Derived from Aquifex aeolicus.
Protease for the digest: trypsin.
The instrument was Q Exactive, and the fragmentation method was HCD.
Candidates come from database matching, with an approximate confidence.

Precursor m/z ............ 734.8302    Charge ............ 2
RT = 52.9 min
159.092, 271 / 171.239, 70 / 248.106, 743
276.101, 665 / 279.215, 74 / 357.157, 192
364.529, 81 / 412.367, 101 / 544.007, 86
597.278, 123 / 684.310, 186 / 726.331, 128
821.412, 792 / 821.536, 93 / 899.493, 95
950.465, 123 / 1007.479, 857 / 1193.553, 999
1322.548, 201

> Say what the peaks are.
imm W = 159.09; a2 = 248.11; b2 = 276.10; y9++ = 597.28; y10++ = 684.31; p-NH3++ = 726.33; y6 = 821.41; y7 = 950.47; y8 = 1007.48; y9 = 1193.55; b10 = 1322.55

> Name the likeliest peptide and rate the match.
TC[Propionamide]WGEPERYEK, 90%

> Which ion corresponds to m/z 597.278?
The ion y9++ gives the peak at m/z 597.278; it corresponds to the last 9 residues (WGEPERYEK), charge 2+.